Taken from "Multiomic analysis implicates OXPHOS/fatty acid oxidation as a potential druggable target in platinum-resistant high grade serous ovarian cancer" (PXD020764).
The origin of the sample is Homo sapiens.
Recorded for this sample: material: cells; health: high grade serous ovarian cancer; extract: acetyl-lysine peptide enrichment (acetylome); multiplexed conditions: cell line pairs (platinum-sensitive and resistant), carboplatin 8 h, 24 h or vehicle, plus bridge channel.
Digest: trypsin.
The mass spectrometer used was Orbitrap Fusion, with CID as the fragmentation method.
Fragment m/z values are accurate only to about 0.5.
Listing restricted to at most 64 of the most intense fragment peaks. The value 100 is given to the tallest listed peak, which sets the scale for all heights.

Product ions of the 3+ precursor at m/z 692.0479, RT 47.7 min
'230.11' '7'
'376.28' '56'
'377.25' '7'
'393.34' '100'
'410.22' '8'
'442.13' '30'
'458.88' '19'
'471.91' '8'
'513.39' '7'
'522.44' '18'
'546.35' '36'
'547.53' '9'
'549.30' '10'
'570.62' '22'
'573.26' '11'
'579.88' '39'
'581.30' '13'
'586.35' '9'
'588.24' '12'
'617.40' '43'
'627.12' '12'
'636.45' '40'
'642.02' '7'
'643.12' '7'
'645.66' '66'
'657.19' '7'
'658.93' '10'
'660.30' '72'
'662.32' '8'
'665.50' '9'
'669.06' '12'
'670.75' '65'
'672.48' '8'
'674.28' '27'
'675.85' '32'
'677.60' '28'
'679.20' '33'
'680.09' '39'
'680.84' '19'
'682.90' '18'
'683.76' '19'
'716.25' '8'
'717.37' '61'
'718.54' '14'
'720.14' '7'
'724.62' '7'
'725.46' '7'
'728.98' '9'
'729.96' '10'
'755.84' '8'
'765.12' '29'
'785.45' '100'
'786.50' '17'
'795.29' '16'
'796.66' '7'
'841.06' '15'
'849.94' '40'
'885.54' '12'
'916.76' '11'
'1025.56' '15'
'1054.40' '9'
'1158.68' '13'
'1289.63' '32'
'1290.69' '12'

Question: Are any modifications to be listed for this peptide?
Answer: Affirmative: a TMT 6/10/11-plex tag on the N-terminus, acetylation on K15 and a TMT 6/10/11-plex tag on K16.

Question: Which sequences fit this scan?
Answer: [TMT6plex]-EVSTAPAGTDMPAAK[Acetyl]K[TMT6plex] [near certain]

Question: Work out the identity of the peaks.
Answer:
y1: 376.28
y2: 546.35
y3: 617.40
y5: 785.45
y5++: 393.34
y6++: 458.88
y11++: 679.20
b5: 717.37
b7: 885.54
b8++: 471.91
b9++: 522.44
b10: 1158.68
b10++: 579.88
b11: 1289.63
b11++: 645.66
b14++: 765.12
b15++: 849.94
y9-H2O++: 586.35
b9-H2O: 1025.56
b9-H2O++: 513.39
b11-H2O++: 636.45
b14-H2O++: 755.84
b15-H2O++: 841.06
y1 13C: 377.25
y2 13C: 547.53
b5 13C: 718.54
y5 13C: 786.50
b11 13C: 1290.69

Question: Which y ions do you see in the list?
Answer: y1, y2, y3, y5, y6 and y11.

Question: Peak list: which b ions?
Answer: b5, b7, b8, b9, b10, b11, b14 and b15.

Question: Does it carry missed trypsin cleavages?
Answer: No site was missed.